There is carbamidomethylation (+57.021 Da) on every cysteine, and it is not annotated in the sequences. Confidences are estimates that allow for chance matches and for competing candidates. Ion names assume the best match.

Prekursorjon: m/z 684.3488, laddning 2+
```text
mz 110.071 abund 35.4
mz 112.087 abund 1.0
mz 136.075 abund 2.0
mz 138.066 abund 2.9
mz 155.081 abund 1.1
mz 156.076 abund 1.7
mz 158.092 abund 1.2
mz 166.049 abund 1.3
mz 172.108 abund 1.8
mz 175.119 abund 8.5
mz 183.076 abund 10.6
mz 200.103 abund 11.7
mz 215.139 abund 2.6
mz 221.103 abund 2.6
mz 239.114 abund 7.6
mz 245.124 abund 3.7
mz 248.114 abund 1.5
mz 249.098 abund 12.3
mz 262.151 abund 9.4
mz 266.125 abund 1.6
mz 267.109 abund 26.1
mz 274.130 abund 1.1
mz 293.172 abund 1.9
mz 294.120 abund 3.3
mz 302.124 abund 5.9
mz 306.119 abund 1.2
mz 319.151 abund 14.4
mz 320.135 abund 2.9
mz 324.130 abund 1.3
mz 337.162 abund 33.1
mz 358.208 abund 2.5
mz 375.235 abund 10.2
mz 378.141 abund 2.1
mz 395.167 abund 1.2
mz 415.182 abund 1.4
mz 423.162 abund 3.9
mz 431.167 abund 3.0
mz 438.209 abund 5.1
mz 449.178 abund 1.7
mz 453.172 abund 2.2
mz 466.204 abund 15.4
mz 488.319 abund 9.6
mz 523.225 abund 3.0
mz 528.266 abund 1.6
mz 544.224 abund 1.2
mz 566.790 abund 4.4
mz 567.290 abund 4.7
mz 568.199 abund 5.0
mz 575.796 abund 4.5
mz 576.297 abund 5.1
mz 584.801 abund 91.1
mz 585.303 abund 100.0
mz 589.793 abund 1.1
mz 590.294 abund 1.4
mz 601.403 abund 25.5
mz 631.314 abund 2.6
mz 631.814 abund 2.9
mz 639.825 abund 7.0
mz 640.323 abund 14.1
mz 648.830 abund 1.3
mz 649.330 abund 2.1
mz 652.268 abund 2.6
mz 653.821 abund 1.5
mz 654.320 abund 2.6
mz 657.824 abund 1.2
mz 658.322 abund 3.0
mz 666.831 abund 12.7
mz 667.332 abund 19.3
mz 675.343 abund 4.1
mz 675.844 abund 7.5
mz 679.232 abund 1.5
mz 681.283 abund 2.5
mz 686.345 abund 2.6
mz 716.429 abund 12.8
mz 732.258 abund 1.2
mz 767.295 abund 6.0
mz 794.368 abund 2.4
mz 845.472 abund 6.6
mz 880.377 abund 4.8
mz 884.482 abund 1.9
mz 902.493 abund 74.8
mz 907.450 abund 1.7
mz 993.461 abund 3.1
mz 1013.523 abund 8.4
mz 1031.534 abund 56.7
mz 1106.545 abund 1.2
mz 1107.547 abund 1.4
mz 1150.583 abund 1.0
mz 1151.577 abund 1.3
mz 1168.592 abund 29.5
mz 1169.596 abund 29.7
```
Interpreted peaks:
  110.071 immonium H
  112.087 immonium R-NH3
  158.092 y1-NH3
  172.108 a2
  175.119 y1
  183.076 b2-NH3
  200.103 b2
  239.114 int(HE-CO)
  245.124 y2-NH3
  249.098 int(HE-H2O)
  262.151 y2
  266.125 int(QH)
  267.109 int(HE)
  306.119 int(HEG-H2O)
  319.151 b3-H2O
  320.135 b3-NH3
  324.130 int(HEG)
  337.162 b3
  358.208 y3-NH3
  375.235 y3
  395.167 int(QHE)
  415.182 int(GEDI)
  438.209 a4
  449.178 b4-NH3
  453.172 int(HEGE)
  466.204 b4
  488.319 y4
  523.225 b5
  575.796 y10-H2O++
  576.297 y10-H2O++ isotope
  584.801 y10++
  585.303 y10++ isotope
  601.403 y5
  639.825 y11-H2O++
  640.323 y11-NH3++
  648.830 y11++
  652.268 b6
  675.343 p-H2O++
  716.429 y6
  767.295 b7
  845.472 y7
  880.377 b8
  884.482 y8-H2O
  902.493 y8
  993.461 b9
  1013.523 y9-H2O
  1031.534 y9
  1106.545 b10
  1107.547 b10 isotope
  1150.583 y10-H2O
  1151.577 y10-NH3
  1168.592 y10
  1169.596 y10 isotope
Leading candidate: AQHEGEDIIISR
How sure: near certain, 99%
Chemical formula: C57H94N18O21; Theoretical neutral mass: 1366.6841 Da; Error: -0.8 ppm; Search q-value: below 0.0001; Organism: Prevotella intermedia; Neutral mass: 1366.683 Da; Residues whose order the peaks leave open: none

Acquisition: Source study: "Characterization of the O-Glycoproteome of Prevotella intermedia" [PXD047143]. Species sampled: Prevotella intermedia ATCC 25611 = DSM 20706. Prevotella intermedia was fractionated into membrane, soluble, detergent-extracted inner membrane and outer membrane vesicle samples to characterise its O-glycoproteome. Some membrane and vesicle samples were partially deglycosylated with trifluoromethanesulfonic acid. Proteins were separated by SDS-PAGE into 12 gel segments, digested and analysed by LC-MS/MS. Sample conditions: strain: ATCC 25611. Peptides were produced with trypsin as the protease. Measured on Orbitrap Fusion Lumos.